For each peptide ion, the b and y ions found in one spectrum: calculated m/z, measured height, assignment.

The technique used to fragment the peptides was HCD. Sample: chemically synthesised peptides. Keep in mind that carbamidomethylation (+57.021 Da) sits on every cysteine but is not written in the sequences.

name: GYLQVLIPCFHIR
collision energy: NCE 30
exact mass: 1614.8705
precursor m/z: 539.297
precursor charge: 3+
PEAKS
175.1190  1033 y1
221.0921  2325 b2
334.1761  786 b3
415.2105  9272 y6 2+
462.2347  249 b4
471.7525  1014 y7 2+
572.3303  721 y4
732.3610  790 y5
829.4138  10000 y6
942.4978  1329 y7
1055.5819  1049 y8
1154.6503  233 y9
//

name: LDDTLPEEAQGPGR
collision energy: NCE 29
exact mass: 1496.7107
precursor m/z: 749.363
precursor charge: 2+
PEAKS
175.1190  523 y1
229.1183  321 b2
329.1932  317 y3
344.1452  543 b3
386.2146  511 y4
445.1929  1896 b4
470.7278  1595 y9 2+
514.2732  304 y5
558.2770  836 b5
585.3104  532 y6
714.3529  595 y7
843.3955  652 y8
913.4149  402 b8
940.4483  10000 y9
1053.5323  516 y10
1154.5801  262 y11
//

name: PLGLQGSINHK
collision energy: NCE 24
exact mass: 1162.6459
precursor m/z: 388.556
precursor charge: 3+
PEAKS
147.1128  3008 y1
211.1441  2500 b2
256.1530  1045 y4 2+
268.1656  3140 b3
284.1717  1542 y2
299.6690  1964 y5 2+
328.1797  2224 y6 2+
381.2496  4607 b4
392.2090  1365 y7 2+
398.2146  3884 y3
448.7511  997 y8 2+
477.2618  5913 y9 2+
509.3082  998 b5
511.2987  3965 y4
533.8038  4839 y10 2+
566.3297  962 b6
598.3307  2681 y5
655.3522  10000 y6
783.4108  1122 y7
//

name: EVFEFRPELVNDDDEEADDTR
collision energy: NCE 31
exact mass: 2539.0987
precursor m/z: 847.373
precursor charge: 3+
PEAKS
175.1190  3120 y1
229.1183  4434 b2
276.1666  9727 y2
391.1936  2118 y3
506.2205  2712 y4
577.2576  5820 y5
706.3002  5635 y6
808.3988  1558 b6
835.3428  3171 y7
905.4516  1681 b7
950.3698  3105 y8
1034.4941  3638 b8
1065.3967  3469 y9
1082.9669  2666 y18 2+
1147.5782  3269 b9
1156.5011  10000 y19 2+
1180.4237  3743 y10
1294.4666  3906 y11
1393.5350  1744 y12
//

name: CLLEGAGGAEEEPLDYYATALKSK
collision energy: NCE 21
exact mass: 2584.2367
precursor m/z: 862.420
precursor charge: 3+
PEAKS
147.1128  449 y1
234.1448  376 y2
274.1220  7100 b2
362.2398  328 y3
387.2061  5684 b3
516.2487  3611 b4
522.7899  578 y9 2+
644.3073  1610 b6
647.4086  503 y6
685.3718  1843 y12 2+
701.3287  319 b7
718.4457  677 y7
749.8930  619 y13 2+
814.4143  672 y14 2+
829.3873  1177 b9
878.9356  1165 y15 2+
914.4542  484 y16 2+
942.9649  2063 y17 2+
971.4756  6699 y18 2+
1006.9942  2510 y19 2+
1035.5049  10000 y20 2+
1044.5724  609 y9
1100.0262  6772 y21 2+
1156.5682  8276 y22 2+
1216.5150  639 b12
1369.7362  1337 y12
//

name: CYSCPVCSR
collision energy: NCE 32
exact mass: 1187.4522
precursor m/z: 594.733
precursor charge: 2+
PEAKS
175.1190  1564 y1
262.1510  826 y2
324.1013  3086 b2
411.1333  2126 b3
521.2501  970 y4
618.3028  9814 y5
778.3334  3591 y6
865.3655  10000 y7
1028.4288  1116 y8
//

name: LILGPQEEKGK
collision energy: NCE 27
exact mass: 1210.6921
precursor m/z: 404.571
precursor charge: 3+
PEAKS
147.1128  327 y1
204.1343  927 y2
227.1754  2803 b2
231.1396  19 y4 2+
295.6609  19 y5 2+
332.2292  741 y3
340.2595  73 b3
359.6901  152 y6 2+
397.2809  102 b4
408.2165  10000 y7 2+
436.7273  8887 y8 2+
461.2718  759 y4
493.2693  8760 y9 2+
549.8113  784 y10 2+
590.3144  1665 y5
718.3730  1011 y6
815.4258  1128 y7
872.4472  2096 y8
985.5313  96 y9
//

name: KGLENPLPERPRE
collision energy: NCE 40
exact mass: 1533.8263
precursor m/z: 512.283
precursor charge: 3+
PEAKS
148.0604  291 y1
186.1237  341 b2
279.1613  499 y4 2+
299.2078  244 b3
304.1616  80 y2
392.2090  1016 y6 2+
401.2143  1085 y3
428.2504  247 b4
448.7511  152 y7 2+
497.2774  3716 y8 2+
542.2933  1255 b5
554.2989  4333 y9 2+
557.3154  592 y4
616.3433  71 b11 2+
618.8202  2412 y10 2+
639.3461  3716 b6
675.3622  1982 y11 2+
686.3580  313 y5
703.8730  10000 y12 2+
783.4108  1460 y6
896.4948  155 y7
978.5255  139 b9
993.5476  520 y8
1107.5906  92 y9
//

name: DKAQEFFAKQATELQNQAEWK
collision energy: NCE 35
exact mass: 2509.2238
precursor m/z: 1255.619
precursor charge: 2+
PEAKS
147.1128  3032 y1
244.1292  2391 b2
315.1663  3115 b3
333.1921  10000 y2
443.2249  1305 b4
462.2347  2854 y3
533.2719  4683 y4
572.2675  2213 b5
597.3011  503 b10 2+
661.3304  1572 y5
719.3359  2369 b6
775.3734  4036 y6
804.4069  609 b14 2+
866.4043  2346 b7
903.4319  1332 y7
937.4414  1986 b8
1016.5160  1757 y8
1065.5364  970 b9
1193.5950  829 b10
1246.6062  1141 y10
1264.6321  762 b11
//

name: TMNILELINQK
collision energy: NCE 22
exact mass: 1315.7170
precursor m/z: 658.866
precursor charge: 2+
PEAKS
147.1128  487 y1
233.0954  4043 b2
275.1714  610 y2
347.1384  5244 b3
389.2143  6289 y3
429.2582  95 y7 2+
460.2224  4875 b4
485.8002  65 y8 2+
502.2984  2573 y4
542.8217  1254 y9 2+
573.3065  1709 b5
608.3419  340 y10 2+
615.3824  2776 y5
702.3491  1074 b6
744.4250  5850 y6
815.4332  1371 b7
857.5091  10000 y7
928.5172  1248 b8
970.5931  1978 y8
1042.5602  127 b9
1084.6361  5537 y9
1170.6188  151 b10
//